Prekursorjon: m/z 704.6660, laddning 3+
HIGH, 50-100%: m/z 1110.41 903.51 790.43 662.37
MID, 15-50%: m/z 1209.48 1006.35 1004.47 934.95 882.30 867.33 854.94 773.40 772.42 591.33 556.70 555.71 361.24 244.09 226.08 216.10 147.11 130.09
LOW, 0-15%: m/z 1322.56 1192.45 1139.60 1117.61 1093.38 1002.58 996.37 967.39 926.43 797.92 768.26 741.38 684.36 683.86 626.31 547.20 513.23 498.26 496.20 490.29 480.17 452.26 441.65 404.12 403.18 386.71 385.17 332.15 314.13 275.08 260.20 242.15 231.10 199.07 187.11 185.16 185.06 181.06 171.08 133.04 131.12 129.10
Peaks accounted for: 129.10 y1-H2O | 130.09 y1-NH3 | 133.04 Imm-C(cam) | 147.11 y1 | 216.10 a2 | 226.08 b2-H2O | 231.10 internal TE | 242.15 internal LQ | 244.09 b2 | 260.20 y2 | 275.08 internal C[Carbamidomethyl]N | 314.13 internal TET-H2O | 332.15 internal TET | 361.24 y3 | 386.71 y7-H2O++ | 403.18 internal ATET | 404.12 b3 | 452.26 y8++ | 480.17 internal D[Cation:Na]NLD | 490.29 y4 | 591.33 y5 | 662.37 y6 | 741.38 y13++ | 768.26 b6 | 772.42 y7-H2O | 773.40 y7-NH3 | 790.43 y7 | 797.92 y14++ | 854.94 y15++ | 882.30 b7 | 903.51 y8 | 926.43 y16-NH3++ | 934.95 y16++ | 1002.58 y9 | 1093.38 b9-NH3 | 1110.41 b9 | 1117.61 y10 | 1192.45 b10-NH3 | 1209.48 b10 | 1322.56 b11
ID: NEC[Carbamidomethyl]NLDNLDVLQATETIK, carrying a sodium ion in place of a proton (+21.982 Da) at an undetermined site, 90%
Measured neutral mass: 2110.976 Da

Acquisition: The sample: organism: Brassica napus; material: rapeseed protein isolate; extract: alkaline extraction, acid precipitation, soluble at pH 7.2, ultrafiltration 3 kDa. Digestion enzyme: trypsin. Instrument: Orbitrap Exploris 480, HCD.